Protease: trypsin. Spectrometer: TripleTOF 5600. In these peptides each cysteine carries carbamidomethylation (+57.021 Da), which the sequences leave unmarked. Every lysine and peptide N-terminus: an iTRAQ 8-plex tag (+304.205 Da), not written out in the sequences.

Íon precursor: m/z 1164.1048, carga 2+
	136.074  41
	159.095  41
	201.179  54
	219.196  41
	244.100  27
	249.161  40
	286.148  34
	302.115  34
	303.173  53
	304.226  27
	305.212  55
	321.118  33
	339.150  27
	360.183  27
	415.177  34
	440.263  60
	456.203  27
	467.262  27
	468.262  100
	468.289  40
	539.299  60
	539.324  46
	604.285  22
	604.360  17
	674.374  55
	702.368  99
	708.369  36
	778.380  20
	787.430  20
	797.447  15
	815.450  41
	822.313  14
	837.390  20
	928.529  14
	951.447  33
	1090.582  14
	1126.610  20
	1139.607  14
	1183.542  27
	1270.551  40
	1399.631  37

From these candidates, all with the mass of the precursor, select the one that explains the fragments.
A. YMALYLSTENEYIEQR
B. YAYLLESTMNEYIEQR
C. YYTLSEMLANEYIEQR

YAYLLESTMNEYIEQR, listed as B.

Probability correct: 99%
Identified fragments:
mz,ion
468.262,b1+
702.368,b3+
305.212,whole tag
674.374,a3+
303.173,y2+
539.324,b2+
136.074,Y immonium
815.450,b4+
1270.551,y10+
1399.631,y11+
708.369,y5+
286.148,y2-NH3+
951.447,y7+
1183.542,y9+
1126.610,b7-H2O+
837.390,y6+
797.447,b4-H2O+
928.529,b5+